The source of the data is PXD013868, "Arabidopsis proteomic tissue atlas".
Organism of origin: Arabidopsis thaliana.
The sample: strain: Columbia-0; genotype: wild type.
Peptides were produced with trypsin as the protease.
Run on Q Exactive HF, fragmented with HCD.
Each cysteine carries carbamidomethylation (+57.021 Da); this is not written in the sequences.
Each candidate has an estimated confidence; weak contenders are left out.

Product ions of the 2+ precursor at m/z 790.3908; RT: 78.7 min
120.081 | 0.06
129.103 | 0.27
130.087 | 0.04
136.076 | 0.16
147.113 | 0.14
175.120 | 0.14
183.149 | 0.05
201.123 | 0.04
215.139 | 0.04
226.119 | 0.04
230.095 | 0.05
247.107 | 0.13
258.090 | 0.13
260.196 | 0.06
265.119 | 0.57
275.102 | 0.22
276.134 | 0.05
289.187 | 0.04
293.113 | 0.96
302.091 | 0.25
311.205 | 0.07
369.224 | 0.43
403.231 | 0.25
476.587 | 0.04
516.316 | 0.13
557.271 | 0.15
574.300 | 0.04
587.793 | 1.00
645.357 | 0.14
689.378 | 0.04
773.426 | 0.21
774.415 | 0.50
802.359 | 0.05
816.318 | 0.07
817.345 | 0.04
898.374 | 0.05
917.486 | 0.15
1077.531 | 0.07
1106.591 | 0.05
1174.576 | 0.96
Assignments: 587.793 y(10)++; 1174.576 y(10); 293.113 b(2); 265.119 a(2); 129.103 y(1)-H2O; 275.102 b(2)-H2O; 136.076 Imm-Y; 917.486 y(8); 147.113 y(1); 258.090 internal PC; 1077.531 y(9); 260.196 y(2); 230.095 internal PC-CO; 130.087 y(1)-NH3; 689.378 y(6)
Best match: EYIPCLDNTDVIK 99%
Mods: only the fixed ones; Molecular formula: C69H110N16O24S; Precursor error: +4.5 ppm; Matched intensity: 61%; Bond coverage: 7 of 12; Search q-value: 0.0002; Order not shown by the fragments: E1-Y2, L6-D7, N8-V11